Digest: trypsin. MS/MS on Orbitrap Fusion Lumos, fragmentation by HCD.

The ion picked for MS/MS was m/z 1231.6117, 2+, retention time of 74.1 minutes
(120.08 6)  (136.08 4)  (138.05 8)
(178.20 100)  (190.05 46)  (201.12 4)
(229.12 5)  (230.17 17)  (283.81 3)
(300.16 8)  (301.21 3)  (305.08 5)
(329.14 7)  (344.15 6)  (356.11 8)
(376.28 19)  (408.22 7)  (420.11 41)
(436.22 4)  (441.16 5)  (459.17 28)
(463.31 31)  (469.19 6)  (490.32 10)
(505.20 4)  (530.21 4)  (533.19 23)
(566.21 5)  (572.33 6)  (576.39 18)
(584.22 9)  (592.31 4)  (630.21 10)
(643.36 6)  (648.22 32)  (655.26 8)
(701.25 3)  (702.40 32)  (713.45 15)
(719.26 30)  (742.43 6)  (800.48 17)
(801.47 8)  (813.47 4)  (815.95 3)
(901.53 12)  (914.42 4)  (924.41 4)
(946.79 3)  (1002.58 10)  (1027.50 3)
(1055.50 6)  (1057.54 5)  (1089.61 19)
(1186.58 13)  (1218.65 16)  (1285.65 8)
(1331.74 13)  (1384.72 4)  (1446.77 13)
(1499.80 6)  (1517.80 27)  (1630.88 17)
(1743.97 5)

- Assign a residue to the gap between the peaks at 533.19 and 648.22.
  That is a gap of 115.03, so it matches aspartate (D) (residue mass 115.03).

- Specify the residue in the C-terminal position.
  K (lysine).

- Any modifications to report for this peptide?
  Yes; acetylation on the N-terminus, oxidation on M1 and a TMT 6/10/11-plex tag on K20.

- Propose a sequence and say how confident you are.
  (ac)-M(ox)DDLDALLADLESTTSHISK(tmt) (confident)

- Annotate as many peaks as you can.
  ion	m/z
b1	190.05
internal IS	201.12
internal DL	229.12
intact tag	230.17
internal LDA	300.16
b2	305.08
internal DDL	344.15
b3-CH4SO	356.11
y1	376.28
b3	420.11
internal DDLD	459.17
y2	463.31
b4-CH4SO	469.19
a4	505.20
b4	533.19
y3	576.39
b5-CH4SO	584.22
b5-H2O	630.21
b5	648.22
b6-CH4SO	655.26
b6-H2O	701.25
y4	713.45
b6	719.26
y5	800.48
y13(2+)	815.95
y6	901.53
y7	1002.58
y8	1089.61
y9	1218.65
y10	1331.74
y11	1446.77
y12-H2O	1499.80
y12	1517.80
y13	1630.88
y14	1743.97